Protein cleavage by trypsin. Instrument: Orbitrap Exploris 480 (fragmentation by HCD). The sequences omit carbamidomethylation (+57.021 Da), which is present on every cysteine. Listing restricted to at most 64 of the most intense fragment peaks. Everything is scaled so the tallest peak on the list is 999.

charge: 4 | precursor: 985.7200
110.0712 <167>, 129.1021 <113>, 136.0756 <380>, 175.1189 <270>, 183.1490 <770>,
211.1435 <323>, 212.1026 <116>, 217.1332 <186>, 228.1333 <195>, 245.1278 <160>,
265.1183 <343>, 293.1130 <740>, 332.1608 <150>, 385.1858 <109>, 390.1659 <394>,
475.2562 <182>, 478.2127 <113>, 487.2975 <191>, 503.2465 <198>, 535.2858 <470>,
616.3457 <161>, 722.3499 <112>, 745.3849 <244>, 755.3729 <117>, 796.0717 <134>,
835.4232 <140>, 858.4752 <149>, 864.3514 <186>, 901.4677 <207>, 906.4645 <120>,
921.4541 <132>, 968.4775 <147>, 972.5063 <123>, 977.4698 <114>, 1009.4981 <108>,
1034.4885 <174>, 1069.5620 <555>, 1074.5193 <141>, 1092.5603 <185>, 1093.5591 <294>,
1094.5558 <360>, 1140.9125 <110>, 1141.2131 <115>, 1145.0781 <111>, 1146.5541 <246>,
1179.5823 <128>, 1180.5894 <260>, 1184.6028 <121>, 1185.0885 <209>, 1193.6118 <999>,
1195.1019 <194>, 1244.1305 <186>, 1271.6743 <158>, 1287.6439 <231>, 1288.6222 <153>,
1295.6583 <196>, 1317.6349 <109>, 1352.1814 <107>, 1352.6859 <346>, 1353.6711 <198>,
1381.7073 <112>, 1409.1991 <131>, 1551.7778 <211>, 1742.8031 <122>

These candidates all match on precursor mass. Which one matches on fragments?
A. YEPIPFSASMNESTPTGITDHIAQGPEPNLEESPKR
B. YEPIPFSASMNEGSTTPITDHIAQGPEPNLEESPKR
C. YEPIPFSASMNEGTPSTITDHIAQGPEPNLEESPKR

Option A, YEPIPFSASMNESTPTGITDHIAQGPEPNLEESPKR. For the b and y ions, the match counts are 25 for A, 20 for B and 20 for C.

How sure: 99%
Peak identities: 175.1189: y1 +R, 487.2975: y4 +SPK, 616.3457: y5 +E, 745.3849: y6 +E, 858.4752: y7 +L, 972.5063: y8 +N, 1069.5620: y9 +P, 535.2858: y9++, 1295.6583: y11 +PE, 1352.6859: y12 +G, 1551.7778: y14 +AQ, 901.4677: y16++ +HI, 1009.4981: y18++ +TD, 1094.5558: y20++ +GI, 1145.0781: y21++ +T, 1193.6118: y22++ +P, 796.0717: y22+++, 1244.1305: y23++ +T, 1287.6439: y24++ +S, 1352.1814: y25++ +E, 1409.1991: y26++ +N, 1146.5541: y32+++, 293.1130: b2 +YE, 390.1659: b3 +P, 503.2465: b4 +I, 1180.5894: y10-H2O, 1184.6028: y22-H2O++, 1185.0885: y22-NH3++, 265.1183: a2, 475.2562: a4, 183.1490: internal-PI-CO, 211.1435: internal-PI, 212.1026: internal-PN, 217.1332: internal-PF-CO, 228.1333: internal-NL, 245.1278: internal-PF, 332.1608: internal-PFS, 110.0712: immonium H, 136.0756: immonium Y